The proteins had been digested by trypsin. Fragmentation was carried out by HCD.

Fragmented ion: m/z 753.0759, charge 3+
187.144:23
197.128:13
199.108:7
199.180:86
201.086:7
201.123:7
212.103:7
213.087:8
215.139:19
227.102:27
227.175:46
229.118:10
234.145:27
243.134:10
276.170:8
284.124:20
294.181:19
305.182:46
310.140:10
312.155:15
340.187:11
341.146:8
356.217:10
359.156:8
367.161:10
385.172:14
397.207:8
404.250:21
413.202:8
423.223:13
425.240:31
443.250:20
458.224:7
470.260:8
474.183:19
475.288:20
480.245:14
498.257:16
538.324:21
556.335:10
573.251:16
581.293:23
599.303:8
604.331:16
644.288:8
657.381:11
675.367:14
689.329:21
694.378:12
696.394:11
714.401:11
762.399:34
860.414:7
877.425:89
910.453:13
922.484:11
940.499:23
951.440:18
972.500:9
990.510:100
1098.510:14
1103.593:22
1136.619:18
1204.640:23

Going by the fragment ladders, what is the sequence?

The neutral mass of the precursor (m/z 753.0759, 3+) is 2256.206 Da.

The y-ion series, read from the C-terminus, with a start of 19.018 (water plus a proton):
y2 234.145: +215.127 = a gap that fits K + S (order open)
y3 305.182: +71.037 = A
y4 404.250: +99.068 = V
y5 475.288: +71.038 = A
y6 604.331: +129.043 = E
y7 675.367: +71.036 = A
y8 762.399: +87.032 = S
y9 877.425: +115.026 = D
y10 990.510: +113.085 = L/I
y11 1103.593: +113.083 = L/I
y12 1204.640: +101.047 = T
Difference between MH+ and the last y ion: 1052.57 = a gap (residues unknown)

Start at 1.007 (a proton) and follow the b series from the N-terminus:
b2 227.175: +226.168 = possibly L/I + L/I
b3 356.217: +129.042 = E
b4 443.250: +87.033 = S
b5 556.335: +113.085 = L/I
b6 657.381: +101.046 = T
b7 714.401: +57.020 = G
b9 940.499: +226.098 = a gap that fits E + P (order open)

Joining the ladders at b 940.499 and y 1204.640: 113.08 = L/I

Result: (226.168 Da)ESLTG(226.098 Da)LTLLDSAEAVA(215.127 Da), incomplete where a mass is shown. Each L may be isoleucine.

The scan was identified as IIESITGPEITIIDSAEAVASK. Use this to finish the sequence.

226.168: II, 226.168 by calculation
226.098: PE, 226.095 by calculation
215.127: SK, 215.127 by calculation
Total: 2256.210 Da calculated, 2256.206 Da from the precursor.

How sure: 99%
What each peak is:
187.144 → IT-CO internal
197.128 → IT-H2O internal
199.108 → PE-CO internal
199.180 → a2
201.086 → AE internal
201.123 → SI internal
215.139 → IT internal
227.102 → PE internal
227.175 → b2
229.118 → ID internal
234.145 → y2
243.134 → IE internal
284.124 → GPE internal
305.182 → y3
340.187 → PEI internal
356.217 → b3
359.156 → SAEA internal
385.172 → TGPE internal
397.207 → GPEI internal
404.250 → y4
425.240 → b4-H2O
443.250 → b4
475.288 → y5
538.324 → b5-H2O
556.335 → b5
604.331 → y6
657.381 → b6
675.367 → y7
696.394 → b7-H2O
714.401 → b7
762.399 → y8
877.425 → y9
922.484 → b9-H2O
940.499 → b9
972.500 → y10-H2O
990.510 → y10
1103.593 → y11
1136.619 → b11-H2O
1204.640 → y12